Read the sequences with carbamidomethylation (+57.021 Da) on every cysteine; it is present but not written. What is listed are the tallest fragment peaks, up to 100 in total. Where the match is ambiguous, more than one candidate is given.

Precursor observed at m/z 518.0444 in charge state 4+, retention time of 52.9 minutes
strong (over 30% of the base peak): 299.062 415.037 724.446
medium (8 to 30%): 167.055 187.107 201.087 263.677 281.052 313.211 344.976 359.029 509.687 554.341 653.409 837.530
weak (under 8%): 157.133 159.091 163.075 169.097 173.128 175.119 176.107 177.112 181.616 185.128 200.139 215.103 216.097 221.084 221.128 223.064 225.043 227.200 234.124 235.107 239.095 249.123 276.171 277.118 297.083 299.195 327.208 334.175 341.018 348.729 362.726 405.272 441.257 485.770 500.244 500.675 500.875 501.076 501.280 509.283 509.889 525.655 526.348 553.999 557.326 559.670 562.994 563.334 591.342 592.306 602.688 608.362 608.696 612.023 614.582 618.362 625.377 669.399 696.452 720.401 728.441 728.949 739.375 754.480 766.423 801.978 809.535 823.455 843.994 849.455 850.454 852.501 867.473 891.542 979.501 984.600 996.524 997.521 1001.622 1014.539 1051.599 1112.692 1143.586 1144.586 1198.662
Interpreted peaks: y2-H2O = 201.087 | b6^2 = 327.208 | b7^2 = 362.726 | b4 = 441.257 | a5 = 526.348 | b5 = 554.341 | b6 = 653.409 | a7 = 696.452 | b7 = 724.446 | b13^2 = 728.441 | b13^2+i = 728.949 | b14^2 = 801.978 | a8 = 809.535 | b8 = 837.530 | b15-NH3^2 = 843.994 | b15^2 = 852.501 | b9 = 984.600 | b10 = 1112.692
ID: GVRQLVAIFKKTNFTFEA - 99%
Modified residues: none
Intensity explained: 24%
Backbone bonds with an ion: 10 of 17
Protein: RE21095p (GstE6, Q7JZM3)
Neutral mass: 2068.148 Da
Residues the ladder does not order: G1-Q4, K11-N13, F16-A18

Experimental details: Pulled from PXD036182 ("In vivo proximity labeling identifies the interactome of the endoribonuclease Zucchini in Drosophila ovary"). The sample originates from Drosophila melanogaster. Conditions of this sample: material: ovary; extract: streptavidin-enriched biotinylated peptides. The digestion used trypsin. MS instrument: Orbitrap Eclipse | fragmentation: HCD.